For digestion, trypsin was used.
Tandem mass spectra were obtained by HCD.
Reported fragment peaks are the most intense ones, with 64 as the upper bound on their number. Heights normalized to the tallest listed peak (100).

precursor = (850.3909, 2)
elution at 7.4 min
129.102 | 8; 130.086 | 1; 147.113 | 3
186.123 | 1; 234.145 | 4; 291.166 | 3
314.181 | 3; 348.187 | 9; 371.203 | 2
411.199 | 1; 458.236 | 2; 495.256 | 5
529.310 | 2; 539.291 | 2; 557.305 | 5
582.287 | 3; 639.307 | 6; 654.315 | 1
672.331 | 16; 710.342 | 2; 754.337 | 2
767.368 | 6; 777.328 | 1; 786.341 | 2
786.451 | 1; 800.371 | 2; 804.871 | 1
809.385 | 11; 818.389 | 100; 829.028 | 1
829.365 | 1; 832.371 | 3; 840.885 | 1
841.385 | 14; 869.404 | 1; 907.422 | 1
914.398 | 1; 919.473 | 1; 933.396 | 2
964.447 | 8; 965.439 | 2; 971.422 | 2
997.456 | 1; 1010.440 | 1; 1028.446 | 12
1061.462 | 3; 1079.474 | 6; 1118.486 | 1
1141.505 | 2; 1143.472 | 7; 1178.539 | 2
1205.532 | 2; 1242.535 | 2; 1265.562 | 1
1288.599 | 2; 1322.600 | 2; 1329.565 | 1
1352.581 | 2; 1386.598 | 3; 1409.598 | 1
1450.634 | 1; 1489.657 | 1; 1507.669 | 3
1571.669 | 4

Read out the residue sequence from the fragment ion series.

For the precursor at m/z 850.3909 in charge state 2+, the neutral mass is 1698.767 Da.

y-ion ladder, read starting at the C-terminus, from H2O plus a proton (19.018):
y1 147.113: +128.095 = K
y2 234.145: +87.032 = S
y3 291.166: +57.021 = G
y4 348.187: +57.021 = G
y5 495.256: +147.069 = F
y6 582.287: +87.031 = S
y7 639.307: +57.020 = G
y8 710.342: +71.035 = A
y9 767.368: +57.026 = G
y10 914.398: +147.030 = M(+15.99)
y11 971.422: +57.024 = G
y12 1028.446: +57.024 = G
y13 1143.472: +115.026 = D
y14 1242.535: +99.063 = V
y15 1329.565: +87.030 = S
y16 1386.598: +57.033 = G
y(n) 1571.669: +185.071 = a gap, perhaps A + N, or G + Q
Remaining mass between the last y ion and MH+: 128.11 = K

In the b series, reading runs from the N-terminus and begins at a proton (1.007):
b2 186.123: +185.116 = a gap, perhaps G + K
b(n) 314.181: +128.058 = a gap, perhaps Q, or A + G
b(n) 371.203: +57.022 = G
b(n) 458.236: +87.033 = S
b(n) 557.305: +99.069 = V
b(n) 672.331: +115.026 = D
b(n) 933.396: +261.065 = a gap, perhaps C(+57.02) + T, or M(+15.99) + N
b(n) 1061.462: +128.066 = a gap, perhaps Q, or A + G
b(n) 1118.486: +57.024 = G
b(n) 1205.532: +87.046 = S
b(n) 1352.581: +147.049 = F
b(n) 1409.598: +57.017 = G
Difference between MH+ less water and the last b ion: 272.17 = an open gap

Joining the ladders at b 186.123 and y 1571.669: 57.01 = G

Together the steps give KG{128.058}GSVDGGM(ox)GAGSFGGSK, with each open stretch written as its mass.

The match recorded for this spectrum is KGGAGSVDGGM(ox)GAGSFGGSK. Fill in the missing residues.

128.058 = GA (calculated 128.059)
The peptide's calculated mass is 1698.763 Da.

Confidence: 0.99
Peak assignments:
- y1, 147.11
- y2, 234.15
- y3, 291.17
- y4, 348.19
- y5, 495.26
- y6, 582.29
- y7, 639.31
- y8, 710.34
- y9, 767.37
- y10, 914.40
- y11, 971.42
- y12, 1028.45
- y13, 1143.47
- y14, 1242.54
- y15, 1329.57
- y16, 1386.60
- y19, 1571.67
- y19++, 786.34
- b2, 186.12
- b4, 314.18
- b5, 371.20
- b6, 458.24
- b7, 557.31
- b8, 672.33
- b11, 933.40
- b13, 1061.46
- b14, 1118.49
- b15, 1205.53
- b16, 1352.58
- b17, 1409.60
- b19++, 777.33
- y1-H2O, 129.10
- y1-NH3, 130.09
- y11-CH4SO, 907.42
- y12-CH4SO, 964.45
- y12-H2O, 1010.44
- y13-CH4SO, 1079.47
- y14-CH4SO, 1178.54
- y16-CH4SO, 1322.60
- y19-CH4SO, 1507.67
- y19-CH4SO++, 754.34
- b7-H2O, 539.29
- b8-H2O, 654.32
- b11-CH4SO, 869.40
- b19-CH4SO, 1489.66
- a7, 529.31
- prec-CH4SO++, 818.39
- prec-H2O++, 841.39